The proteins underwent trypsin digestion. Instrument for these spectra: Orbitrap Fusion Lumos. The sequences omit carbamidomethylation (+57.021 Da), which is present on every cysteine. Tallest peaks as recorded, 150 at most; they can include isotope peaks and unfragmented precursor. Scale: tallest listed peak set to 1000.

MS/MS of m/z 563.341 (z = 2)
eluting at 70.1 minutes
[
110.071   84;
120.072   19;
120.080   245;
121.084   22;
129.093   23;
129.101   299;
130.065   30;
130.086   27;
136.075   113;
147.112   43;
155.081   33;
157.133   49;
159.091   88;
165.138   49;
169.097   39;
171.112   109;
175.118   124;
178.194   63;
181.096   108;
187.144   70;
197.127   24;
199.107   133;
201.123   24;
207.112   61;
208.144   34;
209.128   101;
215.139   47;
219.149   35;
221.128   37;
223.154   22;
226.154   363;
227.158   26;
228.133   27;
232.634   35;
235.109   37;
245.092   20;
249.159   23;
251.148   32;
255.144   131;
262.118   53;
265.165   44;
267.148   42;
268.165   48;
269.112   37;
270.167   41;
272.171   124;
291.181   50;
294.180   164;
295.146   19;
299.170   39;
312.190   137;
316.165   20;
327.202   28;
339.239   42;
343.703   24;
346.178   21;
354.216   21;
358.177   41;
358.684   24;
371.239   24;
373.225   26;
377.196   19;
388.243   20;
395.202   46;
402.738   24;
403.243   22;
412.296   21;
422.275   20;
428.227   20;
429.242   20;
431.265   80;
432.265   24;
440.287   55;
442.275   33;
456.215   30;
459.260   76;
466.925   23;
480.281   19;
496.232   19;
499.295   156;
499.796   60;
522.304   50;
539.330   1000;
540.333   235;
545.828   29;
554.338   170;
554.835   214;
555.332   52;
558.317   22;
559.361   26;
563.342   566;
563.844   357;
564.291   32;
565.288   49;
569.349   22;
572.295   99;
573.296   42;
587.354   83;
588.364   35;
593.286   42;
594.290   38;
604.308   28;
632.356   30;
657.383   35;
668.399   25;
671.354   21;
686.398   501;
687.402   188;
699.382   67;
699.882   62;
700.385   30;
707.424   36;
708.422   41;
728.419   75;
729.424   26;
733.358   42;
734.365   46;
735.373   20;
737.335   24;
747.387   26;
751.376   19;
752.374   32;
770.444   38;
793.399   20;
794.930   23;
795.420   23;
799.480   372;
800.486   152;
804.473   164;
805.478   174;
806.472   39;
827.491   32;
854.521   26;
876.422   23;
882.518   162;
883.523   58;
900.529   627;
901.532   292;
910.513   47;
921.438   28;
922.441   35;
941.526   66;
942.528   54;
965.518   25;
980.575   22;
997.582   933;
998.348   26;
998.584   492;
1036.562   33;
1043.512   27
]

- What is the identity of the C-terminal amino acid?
  Arginine, i.e. R.

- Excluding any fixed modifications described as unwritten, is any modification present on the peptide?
  No reportable modification.

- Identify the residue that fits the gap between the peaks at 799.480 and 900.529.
  The gap is 101.049, which matches threonine (T), residue mass 101.048.

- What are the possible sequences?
  1. KPTLFPAVPR: very high, 99%

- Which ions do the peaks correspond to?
  175.118 is y1 | 272.171 is y2 | 371.239 is y3 | 442.275 is y4 | 539.330 is y5 | 270.167 is y5^2 | 686.398 is y6 | 343.703 is y6^2 | 799.480 is y7 | 900.529 is y8 | 997.582 is y9 | 499.295 is y9^2 | 226.154 is b2 | 327.202 is b3 | 440.287 is b4 | 587.354 is b5 | 294.180 is b5^2 | 255.144 is y2-NH3 | 354.216 is y3-NH3 | 522.304 is y5-NH3 | 882.518 is y8-H2O | 208.144 is b2-H2O | 209.128 is b2-NH3 | 422.275 is b4-H2O | 569.349 is b5-H2O | 559.361 is a5 | 554.338 is parent-H2O^2 | 563.342 is parent^2 | 169.097 is PA internal | 171.112 is AV internal | 181.096 is PT-H2O internal | 187.144 is TL-CO internal | 197.127 is VP internal | 199.107 is PT internal | 215.139 is TL internal | 268.165 is PAV internal | 312.190 is PTL internal | 316.165 is FPA internal | 459.260 is PTLF internal | 120.080 is imm. F | 121.084 is imm. F isotope | 227.158 is b2 isotope | 499.796 is y9^2 isotope | 540.333 is y5 isotope | 554.835 is parent-H2O^2 isotope | 555.332 is parent-H2O^2 2nd isotope | 563.844 is parent^2 isotope | 687.402 is y6 isotope | 800.486 is y7 isotope | 883.523 is y8-H2O isotope | 901.532 is y8 isotope | 998.584 is y9 isotope